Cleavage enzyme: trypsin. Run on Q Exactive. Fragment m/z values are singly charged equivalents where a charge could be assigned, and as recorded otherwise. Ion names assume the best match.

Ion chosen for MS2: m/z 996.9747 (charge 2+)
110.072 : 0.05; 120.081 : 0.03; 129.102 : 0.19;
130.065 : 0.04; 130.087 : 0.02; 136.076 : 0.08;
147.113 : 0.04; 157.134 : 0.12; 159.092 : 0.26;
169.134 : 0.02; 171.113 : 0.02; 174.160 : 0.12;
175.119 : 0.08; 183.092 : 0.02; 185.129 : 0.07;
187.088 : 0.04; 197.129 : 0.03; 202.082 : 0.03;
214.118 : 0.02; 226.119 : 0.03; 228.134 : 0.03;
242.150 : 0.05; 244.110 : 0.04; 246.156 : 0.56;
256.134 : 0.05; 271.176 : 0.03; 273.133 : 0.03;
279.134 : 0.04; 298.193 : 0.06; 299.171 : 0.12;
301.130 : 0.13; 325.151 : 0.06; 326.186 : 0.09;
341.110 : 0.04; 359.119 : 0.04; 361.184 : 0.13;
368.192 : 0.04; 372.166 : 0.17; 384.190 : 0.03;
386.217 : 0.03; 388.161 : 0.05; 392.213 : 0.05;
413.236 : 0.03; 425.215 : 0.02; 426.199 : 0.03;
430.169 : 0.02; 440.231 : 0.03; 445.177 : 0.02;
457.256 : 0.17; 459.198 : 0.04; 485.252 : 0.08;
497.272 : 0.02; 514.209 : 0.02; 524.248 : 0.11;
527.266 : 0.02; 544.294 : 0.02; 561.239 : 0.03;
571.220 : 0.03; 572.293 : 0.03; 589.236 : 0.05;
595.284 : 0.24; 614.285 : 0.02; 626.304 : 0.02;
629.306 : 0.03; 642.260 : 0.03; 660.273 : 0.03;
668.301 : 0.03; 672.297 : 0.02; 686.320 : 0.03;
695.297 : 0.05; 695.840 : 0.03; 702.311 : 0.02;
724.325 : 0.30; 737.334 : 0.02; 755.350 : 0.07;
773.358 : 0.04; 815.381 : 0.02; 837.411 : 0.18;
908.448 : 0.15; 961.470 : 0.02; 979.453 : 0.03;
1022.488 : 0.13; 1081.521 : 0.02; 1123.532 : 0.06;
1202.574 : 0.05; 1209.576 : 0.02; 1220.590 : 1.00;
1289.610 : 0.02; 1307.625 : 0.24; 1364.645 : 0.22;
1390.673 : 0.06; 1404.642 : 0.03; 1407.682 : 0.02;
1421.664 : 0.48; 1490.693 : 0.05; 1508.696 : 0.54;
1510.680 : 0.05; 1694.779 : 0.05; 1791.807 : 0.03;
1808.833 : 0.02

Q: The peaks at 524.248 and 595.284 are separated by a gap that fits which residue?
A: The match is alanine (A): gap 71.036, residue mass 71.037.

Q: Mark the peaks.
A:
175.119,y1 +R
246.156,y2 +A
361.184,y3 +D
524.248,y4 +Y
595.284,y5 +A
724.325,y6 +E
837.411,y7 +I
908.448,y8 +A
1022.488,y9 +N
1123.532,y10 +T
1220.590,y11 +P
1307.625,y12 +S
1364.645,y13 +G
1421.664,y14 +G
1508.696,y15 +S
1694.779,y16 +W
1808.833,y18 +GG
185.129,b2 +AI
242.150,b3 +G
299.171,b4 +G
485.252,b5 +W
629.306,b7 +SG
686.320,b8 +G
773.358,b9 +S
1202.574,y11-H2O
1289.610,y12-H2O
1404.642,y14-NH3
1490.693,y15-H2O
1791.807,y18-NH3
755.350,b9-H2O
157.134,a2
271.176,a4
457.256,a5
171.113,internal IG
202.082,internal SGG
228.134,internal IGG
244.110,internal GW
301.130,internal GGW
384.190,internal PTNA
388.161,internal GGWS
497.272,internal PTNAI
136.076,imm Y
159.092,imm W

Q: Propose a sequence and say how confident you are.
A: AIGGWSGGSPTNAIEAYDAR - secure, 99%

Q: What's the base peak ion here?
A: m/z: 1220.590 | Ion: y11 | Description: the last 11 residues (PTNAIEAYDAR), charge 1+

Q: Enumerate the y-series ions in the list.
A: y1, y2, y3, y4, y5, y6, y7, y8, y9, y10, y11, y12, y13, y14, y15, y16 and y18.

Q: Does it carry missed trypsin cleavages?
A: Count: 0.

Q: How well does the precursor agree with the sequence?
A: The calculated m/z comes out at 996.9741, for an error of +0.6 ppm.